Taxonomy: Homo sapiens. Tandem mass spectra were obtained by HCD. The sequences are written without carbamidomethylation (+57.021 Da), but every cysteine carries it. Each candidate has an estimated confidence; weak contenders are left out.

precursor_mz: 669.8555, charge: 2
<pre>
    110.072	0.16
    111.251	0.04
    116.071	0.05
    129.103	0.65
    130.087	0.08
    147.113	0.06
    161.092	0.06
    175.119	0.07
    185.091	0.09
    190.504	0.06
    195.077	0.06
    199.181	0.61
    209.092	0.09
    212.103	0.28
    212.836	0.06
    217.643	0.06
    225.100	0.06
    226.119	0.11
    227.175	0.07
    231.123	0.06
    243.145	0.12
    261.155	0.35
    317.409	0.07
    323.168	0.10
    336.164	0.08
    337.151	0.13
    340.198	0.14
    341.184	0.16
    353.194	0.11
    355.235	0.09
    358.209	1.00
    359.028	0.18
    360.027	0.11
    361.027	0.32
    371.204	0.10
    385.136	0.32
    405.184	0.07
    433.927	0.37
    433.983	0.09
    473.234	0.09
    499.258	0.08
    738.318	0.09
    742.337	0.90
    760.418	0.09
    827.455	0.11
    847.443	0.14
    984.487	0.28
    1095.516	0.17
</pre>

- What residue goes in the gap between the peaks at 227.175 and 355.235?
  The match is glutamine (Q): gap 128.060, residue mass 128.059.

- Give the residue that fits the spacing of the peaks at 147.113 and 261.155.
  A gap of 114.042 fits asparagine (N), residue mass 114.043.

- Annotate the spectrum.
  y1-18 129.103
y1-17 130.087
y1 147.113
a2 199.181
internal-PN 212.103
b2 227.175
y2-18 243.145
y2 261.155
y3-18 340.198
y3-17 341.184
b3 355.235
y3 358.209
internal-QNK 371.204
internal-PGDD 385.136
y4 473.234
y7 742.337
y9 984.487
y10-17 1095.516

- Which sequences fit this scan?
  LIQNKPGDDPNK
Assignment confidence: very high, 99%

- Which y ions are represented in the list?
  y1, y2, y3, y4, y7 and y9.

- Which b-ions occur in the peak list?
  b2 and b3.